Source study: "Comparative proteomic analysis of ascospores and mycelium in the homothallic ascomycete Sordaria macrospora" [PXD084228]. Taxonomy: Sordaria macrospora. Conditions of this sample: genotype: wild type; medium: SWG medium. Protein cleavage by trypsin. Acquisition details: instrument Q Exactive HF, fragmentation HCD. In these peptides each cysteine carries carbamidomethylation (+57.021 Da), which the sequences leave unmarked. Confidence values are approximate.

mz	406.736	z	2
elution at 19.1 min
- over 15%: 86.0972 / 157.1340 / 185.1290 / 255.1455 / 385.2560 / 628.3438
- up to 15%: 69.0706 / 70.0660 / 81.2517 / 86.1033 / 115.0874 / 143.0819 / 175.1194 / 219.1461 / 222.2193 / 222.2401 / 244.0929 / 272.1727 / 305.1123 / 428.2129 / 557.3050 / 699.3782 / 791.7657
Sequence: IAAGDIPR
Probability correct: 99%
Modified residues: none
Elemental formula: C35H61N11O11
Calculated mass: 811.4552 Da
Backbone bonds with an ion: 6 of 7
Protein match: Serine hydroxymethyltransferase (SMACR_03713, A0A8S9A4H1)
Observed mass: 811.457 Da
Matched peaks:
m/z 70.07: P immonium
m/z 86.10: L/I immonium
m/z 115.09: int(AA-CO)
m/z 143.08: int(AA)
m/z 157.13: a2
m/z 175.12: y1
m/z 185.13: b2
m/z 244.09: int(AGD)
m/z 255.15: y2-NH3
m/z 272.17: y2
m/z 385.26: y3
m/z 428.21: b5
m/z 557.31: y5
m/z 628.34: y6
m/z 699.38: y7